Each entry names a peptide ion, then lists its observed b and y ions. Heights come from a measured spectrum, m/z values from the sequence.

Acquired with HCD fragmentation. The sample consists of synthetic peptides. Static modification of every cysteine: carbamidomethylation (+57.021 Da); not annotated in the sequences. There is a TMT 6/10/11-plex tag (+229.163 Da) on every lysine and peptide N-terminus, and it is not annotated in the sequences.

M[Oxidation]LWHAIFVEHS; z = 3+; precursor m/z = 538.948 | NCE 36
243.1088 52 y2
372.1514 18 y3
377.2056 11 b1
407.2176 95 b4^2+
442.7361 100 b5^2+
470.2378 7 y8^2+
471.2198 10 y4
490.2897 30 b2
499.2782 55 b6^2+
572.8124 36 b7^2+
618.2882 23 y5
622.3466 8 b8^2+
676.3690 36 b3
686.8679 6 b9^2+
731.3723 16 y6
802.4094 19 y7
884.4650 4 b5
939.4683 4 y8
997.5491 3 b6

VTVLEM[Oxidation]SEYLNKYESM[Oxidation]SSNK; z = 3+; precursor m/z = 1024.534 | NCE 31
329.2386 100 b1
376.2757 38 y1
430.2863 50 b2
490.3187 19 y2
529.3547 69 b3
577.3507 25 y3
642.4388 56 b4
664.3827 31 y4
771.4814 56 b5
774.4106 19 y9^2+
811.4181 6 y5
831.4321 25 y10^2+
887.9741 19 y11^2+
898.4501 31 y6
918.5168 19 b6
941.5234 44 b12^2+
969.5058 19 y12^2+
1005.5488 6 b7
1023.0551 25 b13^2+
1027.4928 19 y7
1034.0271 12 y13^2+
1077.5431 19 y14^2+
1087.5764 44 b14^2+
1131.0924 6 b15^2+
1134.5914 19 b8
1151.0608 12 y15^2+
1190.5560 25 y8
1215.5820 19 y16^2+
1272.1241 19 y17^2+
1297.6547 12 b9
1321.6583 12 y18^2+
1372.1821 19 y19^2+
1410.7388 6 b10

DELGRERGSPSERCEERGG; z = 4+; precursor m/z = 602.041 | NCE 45
133.0608 32 y2
289.1619 62 y3
345.1971 99 b1
400.7268 18 b5^2+
418.2045 100 y4
432.1931 52 y7^2+
465.2481 5 b6^2+
474.2397 96 b2
492.8918 8 y13^3+
514.9285 13 b12^3+
547.2471 42 y5
571.8094 8 b8^2+
588.7567 24 y10^2+
632.2728 24 y11^2+
644.3453 26 b4
644.6415 9 y17^3+
660.7835 53 y12^2+
663.3199 11 b15^3+
687.6557 12 y18^3+
706.3342 20 b16^3+
707.2777 73 y6
771.8891 15 b12^2+

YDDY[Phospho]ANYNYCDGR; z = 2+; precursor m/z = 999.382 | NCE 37
175.1190 15 y1
232.1404 100 y2
347.1674 6 y3
393.2336 17 b1
507.1980 8 y4
508.2605 31 b2
623.2874 46 b3
670.2614 10 y5
784.3043 9 y6
866.3171 14 b4
937.3542 8 b5
947.3676 6 y7
1051.3971 15 b6
1061.4105 6 y8
1132.4476 5 y9
1214.4604 7 b7
1375.4773 10 y10
1490.5043 5 y11
1491.5667 4 b9
1605.5311 3 y12

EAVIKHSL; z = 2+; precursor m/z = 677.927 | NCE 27
219.1339 5 y2
356.1928 18 y3
359.2128 33 b1
430.2499 22 b2
498.8238 4 y7^2+
500.3338 38 b5^2+
529.3184 28 b3
568.8632 100 b6^2+
612.3793 71 b7^2+
642.4024 31 b4
713.4507 25 y4
826.5348 24 y5
925.6032 15 y6
996.6403 22 y7
999.6603 8 b5

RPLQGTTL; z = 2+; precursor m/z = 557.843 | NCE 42
132.1019 49 y1
233.1496 100 y2
362.7370 44 b4^2+
386.2713 57 b1
391.2477 43 b5^2+
441.7716 48 b6^2+
492.2954 32 b7^2+
519.2773 6 y5
596.4081 32 b3
724.4667 17 b4
729.4141 15 y7
781.4882 19 b5
882.5359 12 b6

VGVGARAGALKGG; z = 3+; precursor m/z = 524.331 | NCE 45
133.0608 9 y2
329.2386 62 b1
385.2477 35 b6^2+
386.2601 100 b2
420.7663 1 b7^2+
449.2770 6 b8^2+
479.8034 3 y8^2+
484.7956 9 b9^2+
485.3285 60 b3
490.3187 96 y3
515.3220 2 y9^2+
541.3376 10 b10^2+
542.3500 89 b4
543.8327 9 y10^2+
593.3669 7 y11^2+
603.4027 42 y4
613.3871 32 b5
621.8776 37 y12^2+
674.4398 18 y5
731.4613 39 y6
802.4984 33 y7
897.5468 3 b8
968.5839 3 b9
1081.6680 7 b10

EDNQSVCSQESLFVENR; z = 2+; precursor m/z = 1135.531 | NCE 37
175.1190 35 y1
289.1619 67 y2
359.2128 37 b1
418.2045 21 y3
474.2397 100 b2
517.2729 22 y4
588.2827 31 b3
664.3413 21 y5
716.3412 39 b4
777.4254 13 y6
803.3733 49 b5
864.4574 32 y7
902.4417 47 b6
993.5000 11 y8
1062.4723 20 b7
1149.5044 9 b8
1208.5906 15 y10
1277.5630 8 b9
1368.6212 20 y11
1406.6056 9 b10
1467.6897 7 y12
1493.6376 4 b11
1554.7217 7 y13
1796.8232 5 y15

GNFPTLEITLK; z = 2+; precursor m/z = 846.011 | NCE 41
287.1917 29 b1
376.2757 66 y1
401.2346 100 b2
489.3598 33 y2
548.3030 70 b3
590.4075 43 y3
645.3558 6 b4
703.4915 25 y4
746.4034 28 b5
832.5341 16 y5
859.4875 18 b6
945.6182 8 y6
988.5301 42 b7
1046.6659 5 y7
1101.6141 11 b8
1143.7186 18 y8
1202.6619 6 b9
1290.7871 2 y9
1315.7460 2 b10

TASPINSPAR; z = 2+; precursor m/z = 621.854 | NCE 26
175.1190 96 y1
331.2179 93 b1
343.2088 22 y3
402.2550 76 b2
430.2408 18 y4
489.2870 98 b3
544.2838 9 y5
699.4238 58 b5
754.4206 79 y7
813.4668 62 b6
841.4526 76 y8
900.4988 100 b7
912.4897 92 y9
1068.5887 66 b9

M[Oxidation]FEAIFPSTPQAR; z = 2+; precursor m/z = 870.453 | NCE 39
175.1190 100 y1
246.1561 17 y2
377.2056 27 b1
471.2674 73 y4
572.3151 20 y5
653.3166 19 b3
659.3471 13 y6
724.3537 28 b4
756.3999 90 y7
837.4378 25 b5
903.4683 57 y8
984.5062 11 b6
1016.5524 28 y9
1087.5895 58 y10
1216.6321 20 y11
1363.7004 36 y12

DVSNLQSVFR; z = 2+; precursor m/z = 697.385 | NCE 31
175.1190 65 y1
322.1874 12 y2
345.1971 77 b1
421.2558 7 y3
444.2656 40 b2
508.2878 14 y4
531.2976 18 b3
636.3464 12 y5
645.3405 64 b4
749.4304 19 y6
758.4246 60 b5
863.4734 19 y7
886.4832 50 b6
950.5054 63 y8
973.5152 53 b7
1049.5739 100 y9
1072.5836 37 b8
1219.6520 37 b9

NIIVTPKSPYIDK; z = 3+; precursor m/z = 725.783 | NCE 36
344.2131 27 b1
376.2757 100 y1
457.2972 36 b2
491.3027 14 y2
570.3813 27 b3
604.3867 9 y3
612.9077 18 b7^2+
656.4236 16 b8^2+
669.4497 18 b4
703.4264 37 y8^2+
753.9503 15 y9^2+
770.4974 22 b5
803.4844 12 y10^2+
900.5372 11 b12^2+
951.5349 11 y6